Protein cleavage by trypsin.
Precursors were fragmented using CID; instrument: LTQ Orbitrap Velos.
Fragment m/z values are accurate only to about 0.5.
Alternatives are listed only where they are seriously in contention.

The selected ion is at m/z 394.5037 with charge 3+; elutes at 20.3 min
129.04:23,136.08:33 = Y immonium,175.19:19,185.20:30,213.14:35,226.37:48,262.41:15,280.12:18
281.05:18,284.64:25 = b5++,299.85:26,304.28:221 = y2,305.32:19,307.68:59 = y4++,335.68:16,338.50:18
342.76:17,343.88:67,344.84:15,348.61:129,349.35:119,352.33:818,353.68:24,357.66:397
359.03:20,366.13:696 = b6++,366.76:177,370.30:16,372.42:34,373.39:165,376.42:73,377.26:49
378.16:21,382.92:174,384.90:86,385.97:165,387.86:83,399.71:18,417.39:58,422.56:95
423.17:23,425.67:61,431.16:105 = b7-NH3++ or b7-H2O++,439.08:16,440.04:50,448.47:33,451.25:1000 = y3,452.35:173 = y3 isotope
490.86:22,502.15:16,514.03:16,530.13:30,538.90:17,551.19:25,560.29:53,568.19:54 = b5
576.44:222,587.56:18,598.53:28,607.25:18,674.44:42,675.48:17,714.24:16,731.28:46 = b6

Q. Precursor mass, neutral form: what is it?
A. Mass (neutral) 1180.489 Da, computed as (m/z − 1.00728) × 3.

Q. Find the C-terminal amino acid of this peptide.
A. It is arginine (R).

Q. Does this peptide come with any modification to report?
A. No.

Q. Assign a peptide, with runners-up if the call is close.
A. DSHNNYFER
Probability: 95%

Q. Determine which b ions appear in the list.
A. b5 and b6.